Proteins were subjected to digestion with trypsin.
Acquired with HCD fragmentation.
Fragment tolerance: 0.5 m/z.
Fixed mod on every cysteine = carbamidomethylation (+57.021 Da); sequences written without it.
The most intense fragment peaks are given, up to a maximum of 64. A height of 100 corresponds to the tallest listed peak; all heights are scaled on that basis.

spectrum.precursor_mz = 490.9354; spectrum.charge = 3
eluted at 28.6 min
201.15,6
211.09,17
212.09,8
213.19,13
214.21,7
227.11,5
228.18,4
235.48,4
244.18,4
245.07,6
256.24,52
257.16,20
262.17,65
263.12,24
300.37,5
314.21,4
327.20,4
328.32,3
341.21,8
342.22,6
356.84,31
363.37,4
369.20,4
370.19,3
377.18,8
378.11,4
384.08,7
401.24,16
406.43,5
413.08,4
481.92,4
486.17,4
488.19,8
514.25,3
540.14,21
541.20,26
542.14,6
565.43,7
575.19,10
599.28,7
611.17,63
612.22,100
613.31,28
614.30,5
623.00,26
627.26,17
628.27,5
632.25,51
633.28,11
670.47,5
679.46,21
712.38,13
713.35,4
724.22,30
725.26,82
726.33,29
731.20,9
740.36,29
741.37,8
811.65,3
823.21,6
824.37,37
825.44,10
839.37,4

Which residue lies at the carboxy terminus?
R, arginine.

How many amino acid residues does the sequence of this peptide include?
Length: 13 residues.

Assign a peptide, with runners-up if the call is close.
LLDREIVGSSPER
Confidence: 99%
Other candidates: none in contention

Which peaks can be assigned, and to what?
401.24: y3, 488.19: y4, 575.19: y5, 632.25: y6, 731.20: y7, 565.43: y10(2+), 623.00: y11(2+), 679.46: y12(2+), 227.11: b2, 627.26: b5, 740.36: b6, 839.37: b7, 628.27: b5 M+1, 633.28: y6 M+1, 741.37: b6 M+1

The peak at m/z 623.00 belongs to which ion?
Identity of m/z 623.00: y11(2+) - the last 11 residues (DREIVGSSPER), charge 2+.